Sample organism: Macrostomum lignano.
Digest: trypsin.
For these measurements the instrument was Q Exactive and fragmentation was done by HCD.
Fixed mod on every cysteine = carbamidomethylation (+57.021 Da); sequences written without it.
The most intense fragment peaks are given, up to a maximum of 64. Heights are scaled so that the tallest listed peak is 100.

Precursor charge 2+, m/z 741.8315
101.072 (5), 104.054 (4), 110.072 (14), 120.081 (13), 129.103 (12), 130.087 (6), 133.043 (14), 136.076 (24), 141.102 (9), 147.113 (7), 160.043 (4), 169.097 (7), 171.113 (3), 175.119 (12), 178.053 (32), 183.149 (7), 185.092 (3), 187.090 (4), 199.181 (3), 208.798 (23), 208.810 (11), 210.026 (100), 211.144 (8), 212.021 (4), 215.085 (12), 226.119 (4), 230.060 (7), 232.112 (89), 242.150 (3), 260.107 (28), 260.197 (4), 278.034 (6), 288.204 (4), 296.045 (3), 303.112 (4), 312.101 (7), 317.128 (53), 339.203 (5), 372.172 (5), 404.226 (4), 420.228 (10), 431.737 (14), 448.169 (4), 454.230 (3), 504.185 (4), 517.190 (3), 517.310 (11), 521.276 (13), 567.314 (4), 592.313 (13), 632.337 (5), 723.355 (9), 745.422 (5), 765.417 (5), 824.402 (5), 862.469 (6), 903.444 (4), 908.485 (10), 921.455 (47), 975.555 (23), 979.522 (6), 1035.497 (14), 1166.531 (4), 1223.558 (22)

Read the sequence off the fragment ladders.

Precursor at m/z 741.8315 and 2+, hence neutral mass 1481.648 Da.

The y ladder begins at 19.018 (water plus a proton) and is read from the C-terminus:
y1 147.113: +128.095 = K
y2 260.197: +113.084 = L/I
y3 420.228: +160.031 = C(+57.02)
y4 521.276: +101.048 = T
y5 592.313: +71.037 = A
y6 723.355: +131.042 = M
y7 824.402: +101.047 = T
y8 921.455: +97.053 = P
y9 1035.497: +114.042 = N
y10 1166.531: +131.034 = M
y11 1223.558: +57.027 = G
MH+ minus the last y ion: 259.10 = perhaps C(+57.02) + V, or M + Q (order unknown)

b ions in order from the N-terminus, measured from a proton (1.007):
b2 260.107: +259.100 = perhaps C(+57.02) + V, or M + Q (order unknown)
b3 317.128: +57.021 = G
b4 448.169: +131.041 = M

Combined: [gap 259.100]GMNPTMATCLK. These steps give only the mass of each gap. Any L could be I.

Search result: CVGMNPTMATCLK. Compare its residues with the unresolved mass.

259.100: C[+57.0215]V, 259.099 by calculation
Its calculated mass is 1481.650 Da, and the precursor gives 1481.648.

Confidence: 99%
Peaks accounted for: 104.054 = M immonium, 129.103 = y1-H2O, 130.087 = y1-NH3, 133.043 = a1, 147.113 = y1, 232.112 = a2, 260.107 = b2, 260.197 = y2, 303.112 = internal GMN, 317.128 = b3, 420.228 = y3, 448.169 = b4, 521.276 = y4, 592.313 = y5, 723.355 = y6, 824.402 = y7, 903.444 = y8-H2O, 921.455 = y8, 1035.497 = y9, 1166.531 = y10, 1223.558 = y11